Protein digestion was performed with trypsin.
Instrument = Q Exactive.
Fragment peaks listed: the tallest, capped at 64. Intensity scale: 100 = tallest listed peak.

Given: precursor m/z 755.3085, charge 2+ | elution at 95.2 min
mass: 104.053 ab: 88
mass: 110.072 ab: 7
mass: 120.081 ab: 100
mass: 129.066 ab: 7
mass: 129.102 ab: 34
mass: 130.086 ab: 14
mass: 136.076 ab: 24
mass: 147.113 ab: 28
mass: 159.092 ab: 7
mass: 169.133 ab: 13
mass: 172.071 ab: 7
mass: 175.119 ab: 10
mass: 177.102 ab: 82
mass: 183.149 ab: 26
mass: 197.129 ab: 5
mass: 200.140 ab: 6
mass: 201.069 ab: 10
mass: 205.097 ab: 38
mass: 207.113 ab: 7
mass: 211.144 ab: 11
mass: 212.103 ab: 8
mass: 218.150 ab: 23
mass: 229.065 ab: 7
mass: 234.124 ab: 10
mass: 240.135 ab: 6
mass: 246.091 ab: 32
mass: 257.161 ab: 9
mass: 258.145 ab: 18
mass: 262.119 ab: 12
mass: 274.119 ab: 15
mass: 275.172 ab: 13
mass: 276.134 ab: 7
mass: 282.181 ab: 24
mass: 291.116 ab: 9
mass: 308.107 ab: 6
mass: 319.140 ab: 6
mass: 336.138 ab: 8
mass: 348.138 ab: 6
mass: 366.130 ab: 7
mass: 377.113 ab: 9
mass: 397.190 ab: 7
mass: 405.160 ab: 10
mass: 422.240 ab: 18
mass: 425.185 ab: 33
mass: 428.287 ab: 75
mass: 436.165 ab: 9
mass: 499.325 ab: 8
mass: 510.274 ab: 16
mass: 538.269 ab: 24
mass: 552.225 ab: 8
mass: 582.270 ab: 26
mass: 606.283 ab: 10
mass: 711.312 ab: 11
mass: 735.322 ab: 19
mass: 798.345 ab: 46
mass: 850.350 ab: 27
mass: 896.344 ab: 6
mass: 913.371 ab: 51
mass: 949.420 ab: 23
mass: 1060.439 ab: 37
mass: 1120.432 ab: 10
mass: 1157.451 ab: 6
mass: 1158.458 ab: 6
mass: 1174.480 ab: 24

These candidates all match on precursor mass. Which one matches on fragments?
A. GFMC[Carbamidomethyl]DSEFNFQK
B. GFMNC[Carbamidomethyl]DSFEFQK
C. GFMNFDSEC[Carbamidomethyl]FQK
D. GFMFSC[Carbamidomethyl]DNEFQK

C = GFMNFDSEC[Carbamidomethyl]FQK. How many b and y ions match? 6 for A, 7 for B, 11 for C and 6 for D.

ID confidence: high
Fragment ions:
imm M	104.05
imm F	120.08
y(1)-H2O	129.10
y(1)-NH3	130.09
y(1)	147.11
a(2)	177.10
b(2)	205.10
int NF-CO	234.12
int MN	246.09
y(2)-H2O	257.16
y(2)-NH3	258.15
int NF	262.12
y(2)	275.17
int FQ	276.13
int C[Carbamidomethyl]F	308.11
b(3)	336.14
int SEC[Carbamidomethyl]	377.11
y(3)	422.24
int C[Carbamidomethyl]FQ	436.17
y(4)	582.27
y(5)	711.31
y(6)	798.35
y(7)-NH3	896.34
y(7)	913.37
y(8)	1060.44
y(9)-NH3	1157.45
y(9)-NH3 M+1	1158.46
y(9)	1174.48